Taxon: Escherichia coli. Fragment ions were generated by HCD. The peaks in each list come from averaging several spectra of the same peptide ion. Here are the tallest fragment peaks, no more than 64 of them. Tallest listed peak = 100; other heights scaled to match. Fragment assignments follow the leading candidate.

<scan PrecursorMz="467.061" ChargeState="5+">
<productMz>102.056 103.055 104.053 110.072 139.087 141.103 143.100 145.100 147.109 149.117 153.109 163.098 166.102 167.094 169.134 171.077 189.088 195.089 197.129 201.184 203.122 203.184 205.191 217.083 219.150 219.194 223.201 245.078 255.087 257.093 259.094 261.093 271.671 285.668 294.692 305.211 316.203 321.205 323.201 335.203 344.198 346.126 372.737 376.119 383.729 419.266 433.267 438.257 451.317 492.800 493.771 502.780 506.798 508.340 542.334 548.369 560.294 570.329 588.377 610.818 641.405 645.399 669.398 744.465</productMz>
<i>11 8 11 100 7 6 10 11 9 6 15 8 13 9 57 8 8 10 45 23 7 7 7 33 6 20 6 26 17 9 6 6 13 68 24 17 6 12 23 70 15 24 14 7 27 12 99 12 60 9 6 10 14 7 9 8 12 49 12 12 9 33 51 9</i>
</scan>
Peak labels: 451.317 y1 +K[+304.2054], 588.377 y2 +H, 294.692 y2^2, 645.399 y3 +G, 323.201 y3^2, 744.465 y4 +V, 372.737 y4^2, 438.257 y5^2 +M, 502.780 y6^2 +E, 560.294 y7^2 +D, 610.818 y8^2 +T, 433.267 b1 +[+304.2054]-Q, 570.329 b2 +H, 285.668 b2^2, 669.398 b3 +V, 335.203 b3^2, 383.729 b4^2 +P, 506.798 b6^2 +VF, 493.771 y6-H2O^2, 542.334 a2, 641.405 a3, 167.094 internal-GH-CO, 169.134 internal-VP-CO, 189.088 internal-TD-CO, 195.089 internal-GH, 197.129 internal-VP, 217.083 internal-TD, 245.078 internal-DE, 261.093 internal-EM, 344.198 internal-PVF, 346.126 internal-TDE, 376.119 internal-DEM, 102.056 E immonium, 104.053 M immonium, 110.072 H immonium, 305.211 tag ion
Peptide: [+304.2054]-QHVPVFVTDEMVGHK[+304.2054] [99%]
Chemical formula: C91[13C]14H167N27[15N]2O28S | Calculated monoisotopic mass: 2330.2666 Da | Bond coverage: 13 of 14 | Protein: Small ribosomal subunit protein uS19 (rpsS, P0A7U3) | Order not fixed by the main ion series: V5-F6